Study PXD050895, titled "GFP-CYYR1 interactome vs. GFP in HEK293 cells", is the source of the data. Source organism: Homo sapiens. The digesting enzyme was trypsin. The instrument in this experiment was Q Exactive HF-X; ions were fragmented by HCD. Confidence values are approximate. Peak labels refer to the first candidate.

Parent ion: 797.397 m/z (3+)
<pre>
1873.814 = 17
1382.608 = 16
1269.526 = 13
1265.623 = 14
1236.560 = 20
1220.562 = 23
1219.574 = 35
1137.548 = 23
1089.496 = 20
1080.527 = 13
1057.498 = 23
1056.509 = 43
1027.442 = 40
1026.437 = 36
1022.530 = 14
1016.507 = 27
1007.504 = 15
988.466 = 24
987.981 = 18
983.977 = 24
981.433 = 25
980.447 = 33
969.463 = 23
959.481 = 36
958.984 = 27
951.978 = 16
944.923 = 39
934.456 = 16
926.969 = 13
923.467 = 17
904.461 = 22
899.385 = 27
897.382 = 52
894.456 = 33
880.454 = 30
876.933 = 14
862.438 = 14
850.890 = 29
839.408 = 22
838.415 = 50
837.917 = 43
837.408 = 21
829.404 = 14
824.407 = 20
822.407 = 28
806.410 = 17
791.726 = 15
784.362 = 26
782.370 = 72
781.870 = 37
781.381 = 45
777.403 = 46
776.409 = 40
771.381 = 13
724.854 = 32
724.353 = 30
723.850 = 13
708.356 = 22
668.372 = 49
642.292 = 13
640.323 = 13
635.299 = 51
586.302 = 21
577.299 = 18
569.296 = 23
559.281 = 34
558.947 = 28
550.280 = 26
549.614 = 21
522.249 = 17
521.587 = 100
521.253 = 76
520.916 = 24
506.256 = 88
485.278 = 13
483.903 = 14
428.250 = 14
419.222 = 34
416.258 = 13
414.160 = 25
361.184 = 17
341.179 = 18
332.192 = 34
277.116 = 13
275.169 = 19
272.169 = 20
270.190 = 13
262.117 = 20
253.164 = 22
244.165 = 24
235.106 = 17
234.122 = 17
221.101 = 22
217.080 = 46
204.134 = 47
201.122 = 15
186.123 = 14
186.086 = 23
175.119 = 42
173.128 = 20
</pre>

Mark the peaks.
175.12: y1; 253.16: b2-NH3; 270.19: b2; 416.26: y4; 569.30: b5; 577.30: b10-H2O++; 586.30: b10++; 668.37: b6; 708.36: y6; 791.73: parent-NH3+++; 822.41: y7; 862.44: b8-H2O; 880.45: b8; 969.46: y8; 987.98: b16++; 1056.51: y9; 1219.57: y10

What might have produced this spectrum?
LRPSDVPDKYYSFNYEGIAR (0.99)
Apparently also in the isolation window: M(+15.99)RLEKEIETYHNLLEGGQEDFESSGAGK [z=4] - 204.13: y2; 275.17: y3; 332.19: y4; 419.22: y5; 506.26: y6; 635.30: y7; 782.37: y8; 1026.44: y10